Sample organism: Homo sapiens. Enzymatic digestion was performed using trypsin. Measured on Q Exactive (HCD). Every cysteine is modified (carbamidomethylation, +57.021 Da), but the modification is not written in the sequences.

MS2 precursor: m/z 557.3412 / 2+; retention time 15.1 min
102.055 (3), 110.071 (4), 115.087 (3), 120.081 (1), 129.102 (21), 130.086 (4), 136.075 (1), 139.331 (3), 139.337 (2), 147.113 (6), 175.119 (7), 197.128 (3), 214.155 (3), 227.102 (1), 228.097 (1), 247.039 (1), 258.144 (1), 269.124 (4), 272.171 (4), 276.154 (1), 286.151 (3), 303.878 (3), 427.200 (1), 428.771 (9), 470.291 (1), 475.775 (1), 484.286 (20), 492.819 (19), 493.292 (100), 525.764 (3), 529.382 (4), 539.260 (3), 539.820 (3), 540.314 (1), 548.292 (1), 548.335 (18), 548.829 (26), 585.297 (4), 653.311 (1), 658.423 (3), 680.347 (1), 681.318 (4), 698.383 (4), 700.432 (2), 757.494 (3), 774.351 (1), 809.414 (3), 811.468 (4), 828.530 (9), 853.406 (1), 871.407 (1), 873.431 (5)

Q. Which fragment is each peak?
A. y1 at 147.113, y4 at 529.382, y5 at 658.423, y6 at 757.494, y7 at 828.530, y8++ at 492.819, b2 at 286.151, b5 at 585.297, b6 at 698.383, b7 at 811.468, b8++ at 484.286, y1-H2O at 129.102, y1-NH3 at 130.086, b2-NH3 at 269.124, b8-NH3++ at 475.775, a1 at 102.055, prec-H2O++ at 548.335, prec-NH3++ at 548.829

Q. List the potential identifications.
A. ERAVELLRK
Match probability: 0.99